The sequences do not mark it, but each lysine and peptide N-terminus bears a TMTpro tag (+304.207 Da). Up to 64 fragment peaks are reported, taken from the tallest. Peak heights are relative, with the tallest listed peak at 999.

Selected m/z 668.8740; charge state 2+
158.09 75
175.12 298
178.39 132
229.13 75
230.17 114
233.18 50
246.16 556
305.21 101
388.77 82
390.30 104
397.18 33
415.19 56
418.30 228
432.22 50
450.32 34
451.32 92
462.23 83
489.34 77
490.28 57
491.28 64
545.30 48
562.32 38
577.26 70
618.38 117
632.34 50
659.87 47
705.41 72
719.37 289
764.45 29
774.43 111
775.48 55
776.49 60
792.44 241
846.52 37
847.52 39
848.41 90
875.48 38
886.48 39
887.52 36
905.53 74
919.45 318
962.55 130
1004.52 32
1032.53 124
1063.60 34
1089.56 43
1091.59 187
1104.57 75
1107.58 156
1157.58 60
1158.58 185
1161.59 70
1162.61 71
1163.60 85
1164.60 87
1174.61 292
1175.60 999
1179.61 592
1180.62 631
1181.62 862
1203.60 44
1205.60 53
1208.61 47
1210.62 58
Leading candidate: LAESSIGEAR [99%]
Modified residues: only the fixed ones; Molecular formula: C50[13C]7H98N14[15N]2O20; Calculated mass: 1335.7319 Da; Precursor error: +1.2 ppm; Cleavages seen: 9 of 9; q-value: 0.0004; Measured neutral mass: 1335.733 Da; Order not fixed by the main ion series: none
Interpreted peaks: 158.09 is y(1)-NH3+, 175.12 is y(1)+, 229.13 is y(2)-NH3+, 246.16 is y(2)+, 305.21 is intact tag, 390.30 is a(1)+, 415.19 is y(4)-NH3+, 418.30 is b(1)+, 432.22 is y(4)+, 489.34 is b(2)+, 545.30 is y(5)+, 618.38 is b(3)+, 632.34 is y(6)+, 659.87 is p-H2O++, 705.41 is b(4)+, 719.37 is y(7)+, 764.45 is a(5)+, 774.43 is b(5)-H2O+, 792.44 is b(5)+, 848.41 is y(8)+, 887.52 is b(6)-H2O+, 905.53 is b(6)+, 919.45 is y(9)+, 962.55 is b(7)+, 1063.60 is a(8)+, 1091.59 is b(8)+

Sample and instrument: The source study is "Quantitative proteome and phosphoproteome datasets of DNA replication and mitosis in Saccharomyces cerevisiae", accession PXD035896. Organism(s): Saccharomyces cerevisiae. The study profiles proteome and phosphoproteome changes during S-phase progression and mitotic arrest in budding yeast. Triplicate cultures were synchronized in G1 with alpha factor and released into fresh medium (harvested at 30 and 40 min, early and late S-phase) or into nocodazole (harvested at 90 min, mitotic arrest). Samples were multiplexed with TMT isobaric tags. The sample: strain: W303; material: cells; genotype: wild type; medium: YEPD (yeast extract, peptone, glucose); method: TMT isobaric labelling. Proteolysis was carried out with trypsin. Fragmentation: HCD.